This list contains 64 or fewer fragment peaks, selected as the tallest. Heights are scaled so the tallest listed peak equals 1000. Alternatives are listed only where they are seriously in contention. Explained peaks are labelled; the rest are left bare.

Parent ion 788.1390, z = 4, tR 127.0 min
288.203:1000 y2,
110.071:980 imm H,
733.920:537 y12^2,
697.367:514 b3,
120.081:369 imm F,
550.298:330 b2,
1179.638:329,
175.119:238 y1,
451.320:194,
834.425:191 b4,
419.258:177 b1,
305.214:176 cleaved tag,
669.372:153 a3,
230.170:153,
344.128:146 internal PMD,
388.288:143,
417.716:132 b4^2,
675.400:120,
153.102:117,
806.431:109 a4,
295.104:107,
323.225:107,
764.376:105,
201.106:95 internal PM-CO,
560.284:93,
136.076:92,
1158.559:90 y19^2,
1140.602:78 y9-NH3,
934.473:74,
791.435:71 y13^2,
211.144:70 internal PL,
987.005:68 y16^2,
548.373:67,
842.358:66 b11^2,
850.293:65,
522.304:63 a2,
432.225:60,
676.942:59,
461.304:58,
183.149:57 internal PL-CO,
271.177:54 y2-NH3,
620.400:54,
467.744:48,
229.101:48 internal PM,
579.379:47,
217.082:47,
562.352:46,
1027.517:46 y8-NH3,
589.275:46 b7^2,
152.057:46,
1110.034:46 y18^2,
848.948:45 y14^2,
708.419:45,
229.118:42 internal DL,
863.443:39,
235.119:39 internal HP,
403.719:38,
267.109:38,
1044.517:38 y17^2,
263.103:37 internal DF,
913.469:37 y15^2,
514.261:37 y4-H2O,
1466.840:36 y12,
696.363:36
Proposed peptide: [TMTpro]-NMFHPMDFEDDPLVLNEIREDLR
Conf.: 99%
Mods: a TMTpro tag on the N-terminus; Elemental formula: C132[13C]7H214N34[15N]2O43S2; Monoisotopic mass: 3148.5282 Da; Precursor error: -0.4 ppm; Explained intensity: 72%; Organism: Homo sapiens; Precursor neutral mass: 3148.527 Da; Stretches of unproven order: P12-D21

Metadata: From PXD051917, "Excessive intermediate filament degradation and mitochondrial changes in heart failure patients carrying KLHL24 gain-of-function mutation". Sampled organism(s): Homo sapiens. The peptides come from proteins digested with trypsin. Acquisition details: instrument Orbitrap Exploris 480, fragmentation HCD.